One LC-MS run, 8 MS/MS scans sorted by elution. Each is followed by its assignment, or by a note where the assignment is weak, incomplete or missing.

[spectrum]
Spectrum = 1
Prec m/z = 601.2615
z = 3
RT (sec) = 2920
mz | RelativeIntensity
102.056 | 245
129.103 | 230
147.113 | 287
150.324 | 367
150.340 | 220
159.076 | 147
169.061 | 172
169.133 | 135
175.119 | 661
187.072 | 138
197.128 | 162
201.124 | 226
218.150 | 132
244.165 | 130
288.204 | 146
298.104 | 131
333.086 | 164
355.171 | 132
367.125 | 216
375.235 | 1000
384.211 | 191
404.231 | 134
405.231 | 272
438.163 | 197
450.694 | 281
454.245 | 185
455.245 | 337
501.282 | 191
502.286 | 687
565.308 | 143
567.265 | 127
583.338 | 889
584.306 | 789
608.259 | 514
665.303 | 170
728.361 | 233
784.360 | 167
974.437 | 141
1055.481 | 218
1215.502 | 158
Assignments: y1 (147.11), y6 (784.36), y9 (1055.48), y10 (1215.50), y10^2 (608.26), b2 (187.07), y1-H2O (129.10), b2-H2O (169.06), b3-H2O (298.10), a1 (102.06), a2 (159.08)
Rank 1: EGESAIC[+57.0215]GDVEQHNEK, probability 0.90
Protein match: Cytokine receptor-like factor 3 (CRLF3, A0A8V1ADY2)
Measured neutral mass: 1800.763 Da
Stretches of unproven order: E1-G2, E3-I6, G8-V10, E11-E15

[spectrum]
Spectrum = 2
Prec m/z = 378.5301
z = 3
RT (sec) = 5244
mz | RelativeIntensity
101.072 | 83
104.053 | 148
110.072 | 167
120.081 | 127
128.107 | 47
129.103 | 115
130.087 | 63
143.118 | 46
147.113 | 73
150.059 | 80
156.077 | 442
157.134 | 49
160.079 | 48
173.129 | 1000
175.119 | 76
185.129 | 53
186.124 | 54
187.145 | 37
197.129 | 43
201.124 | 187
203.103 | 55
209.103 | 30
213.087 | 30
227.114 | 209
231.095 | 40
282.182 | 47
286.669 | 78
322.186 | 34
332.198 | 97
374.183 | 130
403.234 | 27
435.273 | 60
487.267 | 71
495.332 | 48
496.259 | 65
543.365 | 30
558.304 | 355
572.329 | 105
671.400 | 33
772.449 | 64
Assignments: y1 (175.12), y2 (322.19), y3 (435.27), y4 (572.33), y4^2 (286.67), y5 (671.40), y6 (772.45), Imm-M (104.05), Imm-H (110.07), Imm-F (120.08)
Rank 1: MTETVHLFR, probability 0.99
Protein match: Serine/threonine-protein kinase greatwall (MASTL, E1C2I2)
Measured neutral mass: 1132.568 Da
Stretches of unproven order: M1-E3

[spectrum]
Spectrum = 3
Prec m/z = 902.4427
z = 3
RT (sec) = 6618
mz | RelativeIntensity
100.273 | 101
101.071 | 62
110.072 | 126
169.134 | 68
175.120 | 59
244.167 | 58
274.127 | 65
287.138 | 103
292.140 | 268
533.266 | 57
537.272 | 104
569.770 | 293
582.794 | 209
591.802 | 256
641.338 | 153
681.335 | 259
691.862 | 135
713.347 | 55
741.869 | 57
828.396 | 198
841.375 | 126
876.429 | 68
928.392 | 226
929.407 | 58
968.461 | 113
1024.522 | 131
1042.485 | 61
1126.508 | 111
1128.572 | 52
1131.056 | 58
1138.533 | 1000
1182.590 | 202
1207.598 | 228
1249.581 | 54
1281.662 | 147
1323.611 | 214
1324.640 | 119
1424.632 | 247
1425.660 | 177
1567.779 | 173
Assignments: y6 (681.34), y7 (841.38), y8 (928.39), y10 (1138.53), y10^2 (569.77), y12 (1323.61), y13 (1424.63), y24^2 (1207.60), y26^2 (1324.64), b3 (292.14), b9 (828.40), b11 (1024.52), b13 (1182.59), b13^2 (591.80), b14 (1281.66), b14^2 (641.34), b15^2 (691.86), b17 (1567.78), y11-NH3 (1249.58), b3-H2O (274.13), b13-H2O^2 (582.79), Imm-Q (101.07), Imm-H (110.07)
Rank 1: GPHPGPGLDPVSAVTGQPLSC[+57.0215]PNHEGK, probability 0.90
Protein match: RING-type E3 ubiquitin transferase (TRIM3, A0A8V0X2Y8)
Measured neutral mass: 2704.306 Da
Stretches of unproven order: P2-H3, P4-D9, P10-V11, S12-A13, G16-Q17, P18-L19, P22-K27

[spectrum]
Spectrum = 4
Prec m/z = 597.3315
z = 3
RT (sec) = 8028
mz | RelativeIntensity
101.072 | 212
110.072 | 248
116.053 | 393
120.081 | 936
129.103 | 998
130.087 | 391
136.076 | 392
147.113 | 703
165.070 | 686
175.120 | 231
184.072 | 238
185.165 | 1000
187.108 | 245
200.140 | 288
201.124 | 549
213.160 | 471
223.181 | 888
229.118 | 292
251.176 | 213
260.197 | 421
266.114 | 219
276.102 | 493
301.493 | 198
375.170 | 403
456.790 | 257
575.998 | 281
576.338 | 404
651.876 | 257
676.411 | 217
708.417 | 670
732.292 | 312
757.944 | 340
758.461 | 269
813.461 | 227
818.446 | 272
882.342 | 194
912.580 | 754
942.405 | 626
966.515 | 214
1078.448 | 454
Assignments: y1 (147.11), y2 (260.20), y8 (912.58), y8^2 (456.79), y11^2 (651.88), y12^2 (708.42), y13^2 (757.94), b2 (276.10), b3 (375.17), y1-H2O (129.10), y1-NH3 (130.09), y12-CH4SO^2 (676.41), y14-NH3^2 (813.46), precursor-CH4SO^3 (576.00), Imm-Q (101.07), precursor-CH4SO^3 M+1 (576.34)
Rank 1: M[+15.9949]QVLM[+15.9949]DKPELTLVLK, probability 0.90
Protein match: Aminopeptidase (NPEPPS, A0A8V0ZZ05)
Measured neutral mass: 1788.973 Da
Stretches of unproven order: M1-Q2, M5-K7, P8-V13

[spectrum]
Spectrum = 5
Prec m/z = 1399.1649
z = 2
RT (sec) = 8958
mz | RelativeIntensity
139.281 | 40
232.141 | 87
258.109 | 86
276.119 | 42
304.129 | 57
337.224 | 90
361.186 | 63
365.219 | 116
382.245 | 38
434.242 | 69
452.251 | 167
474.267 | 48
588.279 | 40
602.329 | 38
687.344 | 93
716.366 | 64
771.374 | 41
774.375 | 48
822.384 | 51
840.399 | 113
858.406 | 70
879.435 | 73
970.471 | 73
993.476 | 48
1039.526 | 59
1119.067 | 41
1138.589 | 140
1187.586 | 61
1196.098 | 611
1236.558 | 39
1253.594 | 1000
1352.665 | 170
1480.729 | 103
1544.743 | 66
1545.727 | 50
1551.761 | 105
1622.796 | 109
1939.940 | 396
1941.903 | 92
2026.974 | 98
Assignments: y2 (232.14), y3 (361.19), y4 (474.27), y5 (602.33), y6 (716.37), y7 (879.44), y8 (993.48), y10 (1253.59), y11 (1352.67), y12 (1480.73), y13 (1551.76), y14 (1622.80), y17 (1939.94), y17^2 (970.47), y18 (2026.97), y20^2 (1119.07), y22^2 (1196.10), b3 (276.12), b8 (771.37), b9 (858.41), b16 (1544.74), y10-NH3 (1236.56), y22-NH3^2 (1187.59), b3-H2O (258.11), b9-H2O (840.40), internal PGPL (365.22), internal PGPLS (452.25), internal PGYAAQ (588.28)
Rank 1: STSMPGPLSPGYAAQVPYNYNQLEGR, probability 0.99
Protein match: Spectrin beta chain (SPTBN1, A0A1D5P797)
Measured neutral mass: 2796.315 Da
Stretches of unproven order: S1-S3, P5-G6, P7-L8, P10-Y12, P17-Y18, G25-R26

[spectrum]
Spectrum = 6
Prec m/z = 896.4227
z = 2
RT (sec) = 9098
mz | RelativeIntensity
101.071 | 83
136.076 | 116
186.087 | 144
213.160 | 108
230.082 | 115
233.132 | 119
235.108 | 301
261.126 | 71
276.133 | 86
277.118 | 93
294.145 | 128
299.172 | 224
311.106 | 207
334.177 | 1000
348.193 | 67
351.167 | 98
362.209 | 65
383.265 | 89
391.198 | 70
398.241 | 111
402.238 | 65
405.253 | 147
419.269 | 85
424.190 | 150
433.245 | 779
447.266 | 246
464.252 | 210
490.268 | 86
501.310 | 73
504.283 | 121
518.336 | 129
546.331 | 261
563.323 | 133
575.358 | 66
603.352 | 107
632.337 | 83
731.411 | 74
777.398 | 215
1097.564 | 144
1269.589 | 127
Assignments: y6 (777.40), y10 (1269.59), b2 (311.11), b3 (424.19), Imm-Y (136.08)
Rank 1: YM[+15.9949]LVTFDEPPYC[+57.0215]IK, probability 0.90
Protein match: Integrator complex subunit 6 like (INTS6L, E1BZM3)
Measured neutral mass: 1790.831 Da
Stretches of unproven order: Y1-M2, T5-E8, P9-K14

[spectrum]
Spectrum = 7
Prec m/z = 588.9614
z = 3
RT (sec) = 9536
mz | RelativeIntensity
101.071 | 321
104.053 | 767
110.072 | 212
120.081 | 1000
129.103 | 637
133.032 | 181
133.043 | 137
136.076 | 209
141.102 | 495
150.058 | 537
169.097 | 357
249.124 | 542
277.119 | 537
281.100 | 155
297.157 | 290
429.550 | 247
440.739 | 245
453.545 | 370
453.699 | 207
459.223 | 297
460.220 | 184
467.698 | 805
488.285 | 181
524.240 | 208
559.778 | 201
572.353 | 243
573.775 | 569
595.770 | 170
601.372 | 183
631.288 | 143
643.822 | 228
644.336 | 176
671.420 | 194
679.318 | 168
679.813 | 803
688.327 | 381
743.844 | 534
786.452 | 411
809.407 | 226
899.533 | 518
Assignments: y4 (488.29), y5 (601.37), y1-H2O (129.10), Imm-M (104.05), Imm-C(cam) (133.04), Imm-Y (136.08)
Rank 1: MDYPEIGVC[+57.0215]VIINNK, probability 0.60
Measured neutral mass: 1763.862 Da

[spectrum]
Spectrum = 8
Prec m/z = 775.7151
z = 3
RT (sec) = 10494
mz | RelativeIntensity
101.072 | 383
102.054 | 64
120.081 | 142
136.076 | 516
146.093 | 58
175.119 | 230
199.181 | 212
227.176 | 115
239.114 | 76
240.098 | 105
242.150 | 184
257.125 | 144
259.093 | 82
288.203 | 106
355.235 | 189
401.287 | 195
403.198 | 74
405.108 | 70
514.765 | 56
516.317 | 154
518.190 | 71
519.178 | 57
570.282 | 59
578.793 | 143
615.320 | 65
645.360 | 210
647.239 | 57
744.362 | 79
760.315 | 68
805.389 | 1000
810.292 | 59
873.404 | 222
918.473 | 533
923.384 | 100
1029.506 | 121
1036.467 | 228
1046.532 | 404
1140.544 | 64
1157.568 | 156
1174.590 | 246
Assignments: y1 (175.12), y2 (288.20), y3 (401.29), y4 (516.32), y5 (645.36), y6 (805.39), y6^2 (403.20), y7 (918.47), y8 (1046.53), y9 (1174.59), b2 (227.18), b3 (355.24), y8-NH3 (1029.51), y8-H2O^2 (514.77), y9-NH3 (1157.57), y9-H2O^2 (578.79), a2 (199.18), internal LQ (242.15), internal QQ (257.13), internal EE (259.09), internal C[+57.0215]ED (405.11), internal IC[+57.0215]ED (518.19), Imm-Q (101.07), Imm-E (102.05), Imm-Y (136.08)
Rank 1: ILQM[+15.9949]EEEYVQQIC[+57.0215]EDIIR, probability 0.90
Protein match: T-complex protein 1 subunit gamma (cct3, Q8JHI7)
Measured neutral mass: 2324.123 Da
Stretches of unproven order: M4-V9

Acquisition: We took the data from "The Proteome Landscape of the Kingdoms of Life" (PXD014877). Conditions of this sample: organism: Gallus gallus; fraction: high-pH fraction 7. The digesting enzyme was trypsin. Peptides were fragmented with HCD and the spectra were recorded on Q Exactive.